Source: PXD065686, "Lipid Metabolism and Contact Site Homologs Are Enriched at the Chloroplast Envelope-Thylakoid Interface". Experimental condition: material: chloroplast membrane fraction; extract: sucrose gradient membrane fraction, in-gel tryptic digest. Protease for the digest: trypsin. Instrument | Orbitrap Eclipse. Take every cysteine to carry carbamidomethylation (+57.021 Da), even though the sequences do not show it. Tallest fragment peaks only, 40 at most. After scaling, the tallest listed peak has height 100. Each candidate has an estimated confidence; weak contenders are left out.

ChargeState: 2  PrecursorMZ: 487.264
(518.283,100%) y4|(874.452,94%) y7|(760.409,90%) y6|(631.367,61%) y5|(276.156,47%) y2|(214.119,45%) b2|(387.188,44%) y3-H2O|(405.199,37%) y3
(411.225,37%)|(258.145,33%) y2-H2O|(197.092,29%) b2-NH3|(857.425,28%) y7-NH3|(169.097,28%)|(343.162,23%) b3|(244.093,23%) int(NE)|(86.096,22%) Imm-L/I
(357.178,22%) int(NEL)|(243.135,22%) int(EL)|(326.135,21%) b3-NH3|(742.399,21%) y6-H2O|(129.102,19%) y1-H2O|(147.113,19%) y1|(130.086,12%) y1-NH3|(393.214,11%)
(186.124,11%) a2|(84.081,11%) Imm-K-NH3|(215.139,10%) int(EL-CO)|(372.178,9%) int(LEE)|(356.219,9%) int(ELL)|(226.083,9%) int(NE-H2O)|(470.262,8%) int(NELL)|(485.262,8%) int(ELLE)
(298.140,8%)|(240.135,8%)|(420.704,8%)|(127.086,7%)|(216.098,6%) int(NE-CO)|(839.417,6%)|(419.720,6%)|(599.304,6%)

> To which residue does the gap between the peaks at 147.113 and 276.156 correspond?
Gap of 129.043 observed, consistent with residue mass 129.043 for glutamate (E).

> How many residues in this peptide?
Length: 8 residues.

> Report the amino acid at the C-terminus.
Lysine, K.

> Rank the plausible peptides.
VNELLEEK
How sure: firm, 99%

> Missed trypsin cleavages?
No site was missed.

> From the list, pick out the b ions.
b2 and b3.

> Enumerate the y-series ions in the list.
y1, y2, y3, y4, y5, y6 and y7.